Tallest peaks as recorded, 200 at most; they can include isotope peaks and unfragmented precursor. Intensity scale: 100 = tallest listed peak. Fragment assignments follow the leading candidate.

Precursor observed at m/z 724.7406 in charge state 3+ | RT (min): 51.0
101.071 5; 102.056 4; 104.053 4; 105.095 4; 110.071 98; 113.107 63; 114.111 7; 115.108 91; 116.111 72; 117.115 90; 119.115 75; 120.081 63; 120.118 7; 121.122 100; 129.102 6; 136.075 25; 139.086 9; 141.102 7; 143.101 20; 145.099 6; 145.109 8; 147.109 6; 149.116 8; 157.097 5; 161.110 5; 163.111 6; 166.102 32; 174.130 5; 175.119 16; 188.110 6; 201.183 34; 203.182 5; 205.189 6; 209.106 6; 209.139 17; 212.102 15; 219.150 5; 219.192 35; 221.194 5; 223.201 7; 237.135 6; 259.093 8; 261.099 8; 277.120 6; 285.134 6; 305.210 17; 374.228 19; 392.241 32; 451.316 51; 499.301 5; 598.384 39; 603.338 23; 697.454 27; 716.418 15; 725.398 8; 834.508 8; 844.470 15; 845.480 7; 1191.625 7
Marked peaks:
- y1+ +K[iTRAQ8plex], 451.316
- y2+ +F, 598.384
- y3+ +V, 697.454
- y4+ +H, 834.508
- b1+ +[iTRAQ8plex]-S, 392.241
- b3+ +PN, 603.338
- b4+ +I, 716.418
- b5+ +Q, 844.470
- b8+ +FEA, 1191.625
- int. HV-CO, 209.139
- int. PN, 212.102
- int. HV, 237.135
- int. FH, 285.134
- imm(Q), 101.071
- imm(E), 102.056
- imm(H), 110.071
- tag ion, 305.210
- tag reporter, 113.107
- tag reporter, 114.111
- tag reporter, 115.108
- tag reporter, 116.111
- tag reporter, 117.115
- tag reporter, 119.115
- tag reporter, 120.118
- tag reporter, 121.122
- b5+ isotope, 845.480
Proposed sequence: [iTRAQ8plex]-SPNIQFEAFHVFK[iTRAQ8plex] (high)
PTMs: an iTRAQ 8-plex tag on the N-terminus and an iTRAQ 8-plex tag on K13 | Elemental formula: C89[13C]14H154N24[15N]2O25 | Calculated mass: 2171.1989 Da | Mass error: +0.5 ppm | Neutral mass: 2171.200 Da | Order taken from the database: P2-N3, F6-A8

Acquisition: Proteins were cut into peptides with trypsin. Analysis was carried out on Q Exactive.